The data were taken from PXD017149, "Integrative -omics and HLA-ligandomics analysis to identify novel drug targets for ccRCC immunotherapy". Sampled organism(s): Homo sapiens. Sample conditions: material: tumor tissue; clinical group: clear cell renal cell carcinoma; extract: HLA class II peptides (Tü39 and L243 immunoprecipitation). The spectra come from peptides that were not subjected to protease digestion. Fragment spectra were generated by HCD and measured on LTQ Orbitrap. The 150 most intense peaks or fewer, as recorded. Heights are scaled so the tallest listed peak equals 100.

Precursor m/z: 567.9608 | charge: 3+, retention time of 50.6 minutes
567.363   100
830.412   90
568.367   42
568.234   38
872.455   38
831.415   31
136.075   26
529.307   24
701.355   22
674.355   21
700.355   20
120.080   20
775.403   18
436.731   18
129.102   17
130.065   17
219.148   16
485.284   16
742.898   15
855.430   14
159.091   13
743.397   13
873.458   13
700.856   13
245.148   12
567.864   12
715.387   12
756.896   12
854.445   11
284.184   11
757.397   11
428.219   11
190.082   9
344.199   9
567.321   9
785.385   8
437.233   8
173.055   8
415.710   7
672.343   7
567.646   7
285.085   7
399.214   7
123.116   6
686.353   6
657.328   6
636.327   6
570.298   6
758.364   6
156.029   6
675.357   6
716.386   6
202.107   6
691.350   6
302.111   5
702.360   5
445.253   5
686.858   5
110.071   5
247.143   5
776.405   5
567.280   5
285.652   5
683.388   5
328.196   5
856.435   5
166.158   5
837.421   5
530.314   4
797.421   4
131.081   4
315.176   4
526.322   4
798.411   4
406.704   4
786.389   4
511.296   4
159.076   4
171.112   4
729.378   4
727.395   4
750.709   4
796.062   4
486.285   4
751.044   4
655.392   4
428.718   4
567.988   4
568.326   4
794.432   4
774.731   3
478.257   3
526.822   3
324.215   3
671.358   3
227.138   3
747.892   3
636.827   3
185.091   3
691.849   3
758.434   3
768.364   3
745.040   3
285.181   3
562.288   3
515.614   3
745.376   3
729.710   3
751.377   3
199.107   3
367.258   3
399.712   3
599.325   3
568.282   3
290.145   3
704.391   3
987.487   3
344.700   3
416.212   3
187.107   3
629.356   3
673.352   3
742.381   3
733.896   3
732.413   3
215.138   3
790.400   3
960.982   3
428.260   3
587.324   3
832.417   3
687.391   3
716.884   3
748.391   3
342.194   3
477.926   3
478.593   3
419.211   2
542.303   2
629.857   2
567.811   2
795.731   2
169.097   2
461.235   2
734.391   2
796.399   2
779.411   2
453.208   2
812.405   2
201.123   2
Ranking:
1. SARLTWDPTSRQING	99%
Mods: none | Chemical formula: C72H116N24O24 | Monoisotopic mass: 1700.8594 Da | Precursor mass error: +0.7 ppm | Explained intensity: 47% | Bonds covered: 12 of 14 | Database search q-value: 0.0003 | Protein match: Collagen alpha-1(XIV) chain (COL14A1, Q05707) | Taxon: Homo sapiens | Neutral mass: 1700.861 Da | Residues the ladder does not order: S1-A2, N14-G15
Annotation: 131.081 is a2, 159.076 is b2, 159.091 is immonium W, 171.112 is internal-PT-CO, 173.055 is y2-NH3, 190.082 is y2, 199.107 is internal-PT, 215.138 is internal-LT, 285.652 is y5-NH3(2+), 302.111 is internal-WD, 315.176 is b3, 406.704 is b7-H2O(2+), 415.710 is b7(2+), 416.212 is b7(2+) isotope, 428.219 is y8-NH3(2+), 428.260 is b4, 428.718 is y8-NH3(2+) isotope, 436.731 is y8(2+), 437.233 is y8(2+) isotope, 485.284 is internal-SRQI, 486.285 is internal-SRQI isotope, 511.296 is b5-H2O, 529.307 is b5, 530.314 is b5 isotope, 562.288 is precursor-NH3(3+), 570.298 is y5-NH3, 587.324 is y5, 636.327 is b11(2+), 636.827 is b11(2+) isotope, 657.328 is y6-NH3, 674.355 is y6, 675.357 is y6 isotope, 687.391 is a6, 691.350 is b12-H2O(2+), 691.849 is b12-H2O(2+) isotope, 700.355 is b12(2+), 700.856 is b12(2+) isotope, 701.355 is b12(2+) 2nd isotope, 715.387 is b6, 716.386 is b6 isotope, 747.892 is b13-H2O(2+), 748.391 is b13-H2O(2+) isotope, 756.896 is b13(2+), 757.397 is b13(2+) isotope, 775.403 is y7, 776.405 is y7 isotope, 812.405 is b7-H2O, 830.412 is b7, 831.415 is b7 isotope, 832.417 is b7 2nd isotope, 854.445 is y8-H2O, 855.430 is y8-NH3, 856.435 is y8-NH3 isotope, 872.455 is y8, 873.458 is y8 isotope, 987.487 is y9